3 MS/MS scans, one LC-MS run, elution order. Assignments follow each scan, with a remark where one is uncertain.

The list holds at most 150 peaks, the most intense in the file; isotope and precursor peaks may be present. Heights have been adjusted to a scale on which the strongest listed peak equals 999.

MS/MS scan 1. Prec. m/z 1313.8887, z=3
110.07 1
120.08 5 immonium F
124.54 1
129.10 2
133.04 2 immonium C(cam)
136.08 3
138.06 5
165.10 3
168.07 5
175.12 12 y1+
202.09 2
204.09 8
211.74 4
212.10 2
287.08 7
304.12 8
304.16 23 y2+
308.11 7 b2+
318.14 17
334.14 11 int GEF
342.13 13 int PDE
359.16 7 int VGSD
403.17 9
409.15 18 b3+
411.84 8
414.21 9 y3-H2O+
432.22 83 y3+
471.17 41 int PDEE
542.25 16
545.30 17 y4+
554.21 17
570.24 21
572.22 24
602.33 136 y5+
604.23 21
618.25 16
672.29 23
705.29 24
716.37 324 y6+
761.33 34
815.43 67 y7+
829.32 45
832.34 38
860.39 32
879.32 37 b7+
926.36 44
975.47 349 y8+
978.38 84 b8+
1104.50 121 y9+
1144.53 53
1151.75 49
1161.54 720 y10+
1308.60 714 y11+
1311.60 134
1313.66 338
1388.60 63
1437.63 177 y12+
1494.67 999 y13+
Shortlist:
1. FC(+57.02)TPDEEVGSDVSTDVASEC(+57.02)GSLGEFGEC(+57.02)VNGLQER isolated at M+3: 90%
Explained intensity: 79%
Bonds covered: 17 of 35
Protein: Microneme protein MIC12 (BN1205_109190, B9QP44)
Order not fixed by the main ion series: F1-C2, P4-E7, G9-L23

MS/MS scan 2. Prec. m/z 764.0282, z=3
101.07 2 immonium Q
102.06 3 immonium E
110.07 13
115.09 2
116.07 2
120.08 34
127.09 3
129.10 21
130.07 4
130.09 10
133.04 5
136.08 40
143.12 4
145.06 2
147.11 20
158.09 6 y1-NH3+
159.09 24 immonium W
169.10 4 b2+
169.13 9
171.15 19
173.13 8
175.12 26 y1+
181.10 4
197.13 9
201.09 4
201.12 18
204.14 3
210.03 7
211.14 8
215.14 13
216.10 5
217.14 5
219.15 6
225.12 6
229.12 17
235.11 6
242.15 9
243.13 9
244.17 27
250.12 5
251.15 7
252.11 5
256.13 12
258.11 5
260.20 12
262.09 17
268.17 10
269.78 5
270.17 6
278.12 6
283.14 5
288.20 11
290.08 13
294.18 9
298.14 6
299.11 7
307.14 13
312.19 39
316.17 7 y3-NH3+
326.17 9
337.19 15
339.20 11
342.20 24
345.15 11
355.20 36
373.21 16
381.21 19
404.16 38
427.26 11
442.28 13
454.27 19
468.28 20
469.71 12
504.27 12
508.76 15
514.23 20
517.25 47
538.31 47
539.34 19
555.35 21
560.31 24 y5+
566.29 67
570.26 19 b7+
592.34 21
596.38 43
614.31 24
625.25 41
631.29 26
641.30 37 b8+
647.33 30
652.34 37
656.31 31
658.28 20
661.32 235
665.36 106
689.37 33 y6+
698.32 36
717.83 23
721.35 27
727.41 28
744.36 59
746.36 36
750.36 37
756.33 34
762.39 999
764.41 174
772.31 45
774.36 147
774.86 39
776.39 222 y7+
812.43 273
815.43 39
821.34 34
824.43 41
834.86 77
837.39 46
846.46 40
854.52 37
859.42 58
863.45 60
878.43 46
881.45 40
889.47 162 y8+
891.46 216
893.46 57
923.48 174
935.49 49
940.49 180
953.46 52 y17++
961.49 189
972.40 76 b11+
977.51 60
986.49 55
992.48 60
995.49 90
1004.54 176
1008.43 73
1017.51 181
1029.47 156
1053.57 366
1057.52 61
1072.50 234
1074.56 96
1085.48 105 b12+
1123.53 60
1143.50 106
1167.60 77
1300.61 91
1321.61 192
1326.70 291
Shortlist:
1. APAGSGEAEDSLWELSEQVASR isolated at M+1: 70%

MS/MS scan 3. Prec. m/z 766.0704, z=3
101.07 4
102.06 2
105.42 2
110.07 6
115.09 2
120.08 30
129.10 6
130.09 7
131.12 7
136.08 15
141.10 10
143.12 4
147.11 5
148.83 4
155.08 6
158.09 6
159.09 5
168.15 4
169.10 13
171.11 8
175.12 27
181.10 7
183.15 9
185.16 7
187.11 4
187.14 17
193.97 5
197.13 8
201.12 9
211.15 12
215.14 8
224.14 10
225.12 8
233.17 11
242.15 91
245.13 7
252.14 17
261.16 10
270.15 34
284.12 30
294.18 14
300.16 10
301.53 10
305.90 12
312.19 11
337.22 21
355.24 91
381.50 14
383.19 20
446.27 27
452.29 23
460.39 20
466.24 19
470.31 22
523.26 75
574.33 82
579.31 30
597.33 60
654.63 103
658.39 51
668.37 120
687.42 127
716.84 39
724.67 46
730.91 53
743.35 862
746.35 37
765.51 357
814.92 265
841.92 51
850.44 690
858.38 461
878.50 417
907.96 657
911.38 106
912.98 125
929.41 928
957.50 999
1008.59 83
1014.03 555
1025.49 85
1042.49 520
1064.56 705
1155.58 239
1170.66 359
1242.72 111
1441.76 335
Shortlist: unassigned

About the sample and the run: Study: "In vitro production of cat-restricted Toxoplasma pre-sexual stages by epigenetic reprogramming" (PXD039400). The study's record names Homo sapiens and Toxoplasma gondii RH. Proteins were digested with trypsin. The mass spectrometer was Q Exactive HF.